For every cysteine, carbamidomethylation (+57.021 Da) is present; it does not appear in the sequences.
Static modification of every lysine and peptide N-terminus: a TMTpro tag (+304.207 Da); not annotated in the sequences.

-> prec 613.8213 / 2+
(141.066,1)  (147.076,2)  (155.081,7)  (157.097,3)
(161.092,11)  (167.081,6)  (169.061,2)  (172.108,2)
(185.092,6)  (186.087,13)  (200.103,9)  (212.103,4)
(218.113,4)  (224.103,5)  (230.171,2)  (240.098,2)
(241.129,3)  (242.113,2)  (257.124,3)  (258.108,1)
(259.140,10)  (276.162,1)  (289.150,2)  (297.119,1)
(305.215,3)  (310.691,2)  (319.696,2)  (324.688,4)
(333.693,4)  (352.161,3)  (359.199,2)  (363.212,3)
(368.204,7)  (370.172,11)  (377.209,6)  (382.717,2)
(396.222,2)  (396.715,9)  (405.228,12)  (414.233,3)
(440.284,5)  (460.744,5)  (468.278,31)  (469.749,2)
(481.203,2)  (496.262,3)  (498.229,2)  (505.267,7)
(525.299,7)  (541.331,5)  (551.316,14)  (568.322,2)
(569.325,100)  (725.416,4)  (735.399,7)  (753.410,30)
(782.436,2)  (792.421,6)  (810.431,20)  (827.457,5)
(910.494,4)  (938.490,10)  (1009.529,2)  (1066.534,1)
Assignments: int PS-CO at 157.10, y2 at 161.09, int PS-H2O at 167.08, int PS at 185.09, int GQ at 186.09, y3-H2O at 200.10, y3 at 218.11, int PSG-H2O at 224.10, int PSG at 242.11, int GQA at 257.12, y4 at 289.15, whole tag at 305.22, int PSGQ at 370.17, a1 at 440.28, b1 at 468.28, int PSGQAG at 498.23, a2 at 541.33, b2-H2O at 551.32, b2 at 569.33, a4 at 725.42, b4-H2O at 735.40, b4 at 753.41, a5 at 782.44, b5-H2O at 792.42, b5 at 810.43, a6 at 910.49, b6 at 938.49, b7 at 1009.53
Match: YTPSGQAGAA
Certainty: 99%
PTMs: only the fixed ones
Chemical formula: C47[13C]7H84N12[15N]2O18
Error: +1.4 ppm
Share of listed intensity explained: 70%
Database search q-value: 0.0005
Protein match: Fructose-bisphosphate aldolase A (ALDOA, P04075)
Residues: 343-352
Organism: Homo sapiens
Measured neutral mass: 1225.628 Da
Cleavage: one end was not made by the enzyme

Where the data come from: Taxon: Homo sapiens. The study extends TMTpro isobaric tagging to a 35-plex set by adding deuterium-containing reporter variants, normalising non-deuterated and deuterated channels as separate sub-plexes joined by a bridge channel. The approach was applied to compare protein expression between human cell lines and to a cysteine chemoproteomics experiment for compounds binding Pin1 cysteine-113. Conditions of this sample: material: cells. Protease used: trypsin. The spectra were recorded with HCD fragmentation.